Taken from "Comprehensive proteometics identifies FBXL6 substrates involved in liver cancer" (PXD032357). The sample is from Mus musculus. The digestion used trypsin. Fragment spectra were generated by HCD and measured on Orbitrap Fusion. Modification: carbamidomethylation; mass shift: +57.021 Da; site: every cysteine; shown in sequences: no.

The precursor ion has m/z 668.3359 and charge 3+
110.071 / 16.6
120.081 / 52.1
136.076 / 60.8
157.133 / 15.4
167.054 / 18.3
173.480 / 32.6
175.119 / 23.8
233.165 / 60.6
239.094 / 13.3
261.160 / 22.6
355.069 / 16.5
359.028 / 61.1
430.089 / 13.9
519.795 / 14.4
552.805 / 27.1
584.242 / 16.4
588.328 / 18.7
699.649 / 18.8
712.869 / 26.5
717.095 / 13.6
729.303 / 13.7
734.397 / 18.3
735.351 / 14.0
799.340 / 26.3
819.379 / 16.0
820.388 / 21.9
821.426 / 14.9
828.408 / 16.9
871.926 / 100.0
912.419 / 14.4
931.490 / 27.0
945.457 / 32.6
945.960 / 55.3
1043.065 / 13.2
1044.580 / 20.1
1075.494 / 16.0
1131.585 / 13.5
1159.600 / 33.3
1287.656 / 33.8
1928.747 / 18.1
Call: IFSGSSHQDLSQK(+114.04)IADR, 0.99
Formula: C84H135N27O30
Monoisotopic mass: 2001.9868 Da
Error: -0.5 ppm
Order not shown by the fragments: G4-S6, S11-D16
Ions assigned: 110.071: immonium H | 120.081: immonium F | 175.119: y1 | 233.165: a2 | 261.160: b2 | 712.869: y11^2+ | 828.408: y14^2+ | 871.926: y15^2+ | 931.490: y7 | 945.457: y16^2+ | 945.960: y16^2+ 13C | 1044.580: y8 | 1159.600: y9 | 1287.656: y10